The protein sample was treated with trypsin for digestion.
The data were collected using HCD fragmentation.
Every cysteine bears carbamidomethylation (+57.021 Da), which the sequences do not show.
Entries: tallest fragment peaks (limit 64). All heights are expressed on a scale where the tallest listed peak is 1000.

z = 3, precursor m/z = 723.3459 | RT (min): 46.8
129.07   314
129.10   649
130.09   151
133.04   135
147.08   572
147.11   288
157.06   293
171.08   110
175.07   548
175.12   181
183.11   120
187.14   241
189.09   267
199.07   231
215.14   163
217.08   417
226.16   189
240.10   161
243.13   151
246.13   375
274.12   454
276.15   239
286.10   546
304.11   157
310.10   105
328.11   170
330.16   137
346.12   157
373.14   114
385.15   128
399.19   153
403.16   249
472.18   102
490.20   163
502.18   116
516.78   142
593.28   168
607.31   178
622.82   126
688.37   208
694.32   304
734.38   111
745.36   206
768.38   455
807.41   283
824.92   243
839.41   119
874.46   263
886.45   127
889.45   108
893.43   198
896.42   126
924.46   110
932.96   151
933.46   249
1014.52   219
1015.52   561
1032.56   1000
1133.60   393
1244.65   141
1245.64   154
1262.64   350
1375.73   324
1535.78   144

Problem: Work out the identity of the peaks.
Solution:
ion	m/z
y1-H2O	129.10
y1-NH3	130.09
immonium C(cam)	133.04
a2	147.08
y1	147.11
b2-H2O	157.06
int(TS-H2O)	171.08
b2	175.07
int(LT-CO)	187.14
int(TS)	189.09
int(SE-H2O)	199.07
int(LT)	215.14
int(SE)	217.08
int(PK)	226.16
int(EL)	243.13
int(LC-CO)	246.13
int(LC)	274.12
y2	276.15
b3-H2O	286.10
b3	304.11
int(ESE-H2O)	328.11
int(SEL)	330.16
int(ESE)	346.12
b4-H2O	373.14
int(ELC-H2O)	385.15
int(ELC)	403.16
int(SELC)	490.20
b5-H2O	502.18
y9²⁺	516.78
y5	593.28
y11-H2O²⁺	622.82
y12²⁺	688.37
y6	694.32
y13²⁺	768.38
y7	807.41
y14²⁺	824.92
y15²⁺	889.45
y16²⁺	932.96
y16²⁺ 13C	933.46
y9-NH3	1015.52
y9	1032.56
y10	1133.60
y11-H2O	1244.65
y11-H2O 13C	1245.64
y11	1262.64
y12	1375.73
y13	1535.78

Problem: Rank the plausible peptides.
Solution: SSESELCIETPKLTTSEEK (0.99)

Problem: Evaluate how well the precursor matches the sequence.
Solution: The calculated m/z equals 723.3473; accordingly, the error equals -2.0 ppm.